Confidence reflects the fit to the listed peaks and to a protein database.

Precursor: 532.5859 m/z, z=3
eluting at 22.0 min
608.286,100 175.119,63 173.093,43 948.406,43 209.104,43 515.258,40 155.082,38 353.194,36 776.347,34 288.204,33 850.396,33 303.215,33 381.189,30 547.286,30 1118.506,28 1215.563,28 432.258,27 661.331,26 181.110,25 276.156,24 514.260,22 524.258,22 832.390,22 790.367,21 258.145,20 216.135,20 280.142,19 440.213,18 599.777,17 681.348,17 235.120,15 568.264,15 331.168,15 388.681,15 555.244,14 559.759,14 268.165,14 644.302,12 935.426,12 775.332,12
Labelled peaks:
| m/z | ion |
|---|---|
| 175.119 | y(1) |
| 303.215 | y(2) |
| 432.258 | y(3) |
| 547.286 | y(4) |
| 661.331 | y(5) |
| 331.168 | y(5)++ |
| 388.681 | y(6)++ |
| 948.406 | y(8) |
| 1118.506 | y(10) |
| 559.759 | y(10)++ |
| 1215.563 | y(11) |
| 608.286 | y(11)++ |
| 173.093 | b(2) |
| 381.189 | b(4) |
| 935.426 | b(10) |
| 644.302 | y(5)-NH3 |
| 599.777 | y(11)-NH3++ |
| 155.082 | b(2)-H2O |
| 216.135 | a(3) |
| 353.194 | a(4) |
| 181.110 | internal AH-CO |
| 209.104 | internal AH |
| 235.120 | internal HP |
| 258.145 | internal EK |
| 268.165 | internal PGL |
| 280.142 | internal AAH |
| 440.213 | internal PGLGD |
| 555.244 | internal PGLGDD |
Top candidate: TAAHPGLGDDNDEKR
Assignment confidence: confident
Other candidates: none in contention
Mods: none; Molecular formula: C64H102N22O26; Mass error: +1.4 ppm; Cleavages seen: 10 of 14; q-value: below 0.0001; Source protein: Innexin (inx3, B7U9X6); Position in protein: 90-104; Taxon: Bombyx mori; Observed mass: 1594.736 Da; Order taken from the database: T1-A2, A3-H4, G6-L7, G8-D9

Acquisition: The sample material stems from Bombyx mori. Recorded for this sample: material: whole animal; time: pupa, day 3 post-pupation; stage: pupa. Digestion protease: trypsin. The fragmentation method was HCD, and the measurements were made on Orbitrap Exploris 480.